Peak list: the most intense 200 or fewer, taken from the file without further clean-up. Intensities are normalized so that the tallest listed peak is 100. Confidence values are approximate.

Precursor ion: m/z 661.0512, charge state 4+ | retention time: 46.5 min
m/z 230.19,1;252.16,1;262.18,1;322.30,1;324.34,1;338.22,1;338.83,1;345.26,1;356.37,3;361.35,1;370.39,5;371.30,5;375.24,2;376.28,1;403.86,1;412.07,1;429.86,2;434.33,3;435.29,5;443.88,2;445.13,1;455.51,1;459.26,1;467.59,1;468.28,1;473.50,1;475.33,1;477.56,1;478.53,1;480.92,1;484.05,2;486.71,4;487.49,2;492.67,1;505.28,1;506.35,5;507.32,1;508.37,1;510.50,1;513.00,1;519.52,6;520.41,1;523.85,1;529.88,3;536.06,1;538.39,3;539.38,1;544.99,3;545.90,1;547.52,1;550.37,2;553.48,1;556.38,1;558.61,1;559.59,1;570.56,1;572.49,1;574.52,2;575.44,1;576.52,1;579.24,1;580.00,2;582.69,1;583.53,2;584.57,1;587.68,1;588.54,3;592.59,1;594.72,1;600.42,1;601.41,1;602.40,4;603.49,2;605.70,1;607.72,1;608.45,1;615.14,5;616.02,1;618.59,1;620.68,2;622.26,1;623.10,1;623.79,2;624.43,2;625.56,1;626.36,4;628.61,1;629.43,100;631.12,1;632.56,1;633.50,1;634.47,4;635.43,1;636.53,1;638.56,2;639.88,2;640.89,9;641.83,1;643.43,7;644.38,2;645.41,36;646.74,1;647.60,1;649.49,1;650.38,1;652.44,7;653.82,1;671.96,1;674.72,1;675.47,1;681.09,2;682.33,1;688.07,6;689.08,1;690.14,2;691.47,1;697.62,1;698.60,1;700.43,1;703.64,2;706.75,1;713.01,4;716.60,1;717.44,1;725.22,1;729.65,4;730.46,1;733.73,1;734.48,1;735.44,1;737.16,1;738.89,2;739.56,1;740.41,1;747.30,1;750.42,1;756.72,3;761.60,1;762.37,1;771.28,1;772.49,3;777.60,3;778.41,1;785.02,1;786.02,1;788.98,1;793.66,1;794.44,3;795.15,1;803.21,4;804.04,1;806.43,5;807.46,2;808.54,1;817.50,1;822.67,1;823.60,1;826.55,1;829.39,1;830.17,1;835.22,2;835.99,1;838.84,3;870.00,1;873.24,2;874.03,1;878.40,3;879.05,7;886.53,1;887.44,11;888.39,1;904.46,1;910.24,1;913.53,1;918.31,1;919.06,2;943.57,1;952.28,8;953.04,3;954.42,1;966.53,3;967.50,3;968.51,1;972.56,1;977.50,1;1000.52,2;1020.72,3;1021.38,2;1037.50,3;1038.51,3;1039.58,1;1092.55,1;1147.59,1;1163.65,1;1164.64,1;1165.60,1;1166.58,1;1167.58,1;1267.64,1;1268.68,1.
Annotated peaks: 375.24 -> y3 +LSR, 506.35 -> y4 +M, 643.43 -> y5 +H, 806.43 -> y6 +Y, 966.53 -> y7 +C[Carbamidomethyl], 1037.50 -> y8 +A, 634.47 -> y10++ +TE, 777.60 -> y13++ +SAQ, 878.40 -> y15++ +SD, 434.33 -> b2 +[TMT6plex]-GM[Oxidation], 602.40 -> b4 +PA, 688.07 -> b11++, 629.43 -> y16-H2O+++ or y16-NH3+++, 507.32 -> y4 iso1, 603.49 -> b4 iso1, 644.38 -> y5 iso1, 807.46 -> y6 iso1, 1038.51 -> y8 iso1
Top candidate: [TMT6plex]-GM[Oxidation]PAHFSDSAQTEAC[Carbamidomethyl]YHMLSR
Confidence: almost certain, 99%
PTMs: a TMT 6/10/11-plex tag on the N-terminus, oxidation on M2 and carbamidomethylation on C15
Formula: C108[13C]4H170N31[15N]O36S3
Calculated mass: 2640.1722 Da
Explained intensity: 34%
Bonds covered: 11 of 20
Organism: Homo sapiens
Observed mass: 2640.176 Da
Order not shown by the fragments: G1-M2, P3-A4, H5-F6, S7-D8, S9-Q11, T12-E13, L19-R21

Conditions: Organism of origin: Homo sapiens. Proteolytic enzyme: trypsin. Fragmentation was carried out by CID, with Orbitrap Fusion Lumos as the instrument. Low-resolution MS/MS; allow 0.5 m/z on fragment masses.